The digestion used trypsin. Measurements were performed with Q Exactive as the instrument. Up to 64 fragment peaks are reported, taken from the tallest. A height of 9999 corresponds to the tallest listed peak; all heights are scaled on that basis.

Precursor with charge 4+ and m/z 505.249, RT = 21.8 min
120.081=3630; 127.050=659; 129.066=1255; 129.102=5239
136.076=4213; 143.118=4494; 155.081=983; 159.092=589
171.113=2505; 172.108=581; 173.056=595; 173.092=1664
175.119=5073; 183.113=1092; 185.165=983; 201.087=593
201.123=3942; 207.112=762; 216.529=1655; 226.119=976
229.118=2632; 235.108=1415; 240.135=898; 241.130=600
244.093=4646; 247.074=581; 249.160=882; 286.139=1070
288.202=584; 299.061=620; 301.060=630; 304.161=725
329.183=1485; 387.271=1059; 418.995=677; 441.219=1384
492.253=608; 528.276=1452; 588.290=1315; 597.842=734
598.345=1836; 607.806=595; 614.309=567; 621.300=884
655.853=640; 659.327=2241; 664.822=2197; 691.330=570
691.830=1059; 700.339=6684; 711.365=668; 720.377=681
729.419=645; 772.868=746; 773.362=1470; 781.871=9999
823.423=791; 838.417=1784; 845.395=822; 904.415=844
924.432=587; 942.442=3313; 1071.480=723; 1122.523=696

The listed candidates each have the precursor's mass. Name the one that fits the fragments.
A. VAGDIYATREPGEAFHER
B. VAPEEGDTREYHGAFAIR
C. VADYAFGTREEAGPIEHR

The answer is VAGDIYATREPGEAFHER, option A.

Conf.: 99%
Marked peaks: 120.081 is immonium F | 129.066 is AG internal | 136.076 is immonium Y | 143.118 is a_2 | 155.081 is PG internal | 171.113 is b_2 | 173.056 is GD internal | 173.092 is AT internal | 175.119 is y_1 | 201.087 is EA internal | 201.123 is DI-CO internal | 207.112 is YA-CO internal | 229.118 is DI internal | 235.108 is YA internal | 244.093 is AGD internal | 286.139 is GDI internal | 304.161 is y_2 | 441.219 is y_3 | 492.253 is YATR internal | 588.290 is y_4 | 659.327 is y_5 | 664.822 is y_11++ | 691.330 is y_12-H2O++ | 691.830 is y_12-NH3++ | 700.339 is y_12++ | 772.868 is y_13-H2O++ | 773.362 is y_13-NH3++ | 781.871 is y_13++ | 838.417 is y_14++ | 845.395 is y_7 | 924.432 is y_16++ | 942.442 is y_8 | 1071.480 is y_9